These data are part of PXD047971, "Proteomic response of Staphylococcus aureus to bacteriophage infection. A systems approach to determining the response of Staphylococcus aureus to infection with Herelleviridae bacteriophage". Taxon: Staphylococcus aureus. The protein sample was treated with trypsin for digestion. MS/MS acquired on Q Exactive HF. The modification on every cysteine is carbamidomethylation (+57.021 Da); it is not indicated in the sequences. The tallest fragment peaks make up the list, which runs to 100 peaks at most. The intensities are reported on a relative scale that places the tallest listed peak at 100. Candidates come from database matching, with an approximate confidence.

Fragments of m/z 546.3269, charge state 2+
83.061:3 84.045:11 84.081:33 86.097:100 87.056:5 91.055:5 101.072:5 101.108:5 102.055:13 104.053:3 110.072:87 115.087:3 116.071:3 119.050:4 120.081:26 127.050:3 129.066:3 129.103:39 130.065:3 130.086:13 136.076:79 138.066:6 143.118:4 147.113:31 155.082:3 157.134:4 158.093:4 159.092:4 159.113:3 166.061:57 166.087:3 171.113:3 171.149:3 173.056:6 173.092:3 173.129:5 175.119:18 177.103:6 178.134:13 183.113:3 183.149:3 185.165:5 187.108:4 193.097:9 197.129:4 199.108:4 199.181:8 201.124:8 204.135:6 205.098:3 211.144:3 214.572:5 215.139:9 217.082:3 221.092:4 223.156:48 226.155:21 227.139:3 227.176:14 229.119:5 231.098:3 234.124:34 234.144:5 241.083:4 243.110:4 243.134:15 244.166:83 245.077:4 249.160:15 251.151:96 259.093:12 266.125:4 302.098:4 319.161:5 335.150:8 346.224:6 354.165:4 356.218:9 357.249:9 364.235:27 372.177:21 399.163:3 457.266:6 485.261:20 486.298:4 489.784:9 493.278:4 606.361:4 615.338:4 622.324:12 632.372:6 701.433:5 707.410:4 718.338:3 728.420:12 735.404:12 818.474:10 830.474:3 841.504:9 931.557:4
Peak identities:
mz,ion
147.113,y(1)
244.166,y(2)
357.249,y(3)
486.298,y(4)
615.338,y(5)
728.420,y(6)
841.504,y(7)
489.784,y(8)^2
251.151,b(2)
364.235,b(3)
606.361,b(5)
735.404,b(6)
129.103,y(1)-H2O
130.086,y(1)-NH3
226.155,y(2)-H2O
227.139,y(2)-NH3
346.224,b(3)-H2O
830.474,b(7)-H2O
223.156,a(2)
707.410,a(6)
183.149,int LP-CO
199.181,int IL-CO
211.144,int LP
215.139,int LE-CO
227.176,int IL
231.098,int EE-CO
241.083,int EE-H2O
243.134,int LE
259.093,int EE
354.165,int LEE-H2O
356.218,int ILE
372.177,int LEE
485.261,int ILEE
493.278,int HILE
84.045,imm E-H2O
84.081,imm K-NH3
86.097,imm L/I
101.108,imm K
102.055,imm E
110.072,imm H
Ranked matches:
1) IHILEELPK (0.99)
Chemical formula: C51H86N12O14
Precursor mass error: +0.6 ppm
Share of listed intensity explained: 63%
Cleavages seen: 8 of 8
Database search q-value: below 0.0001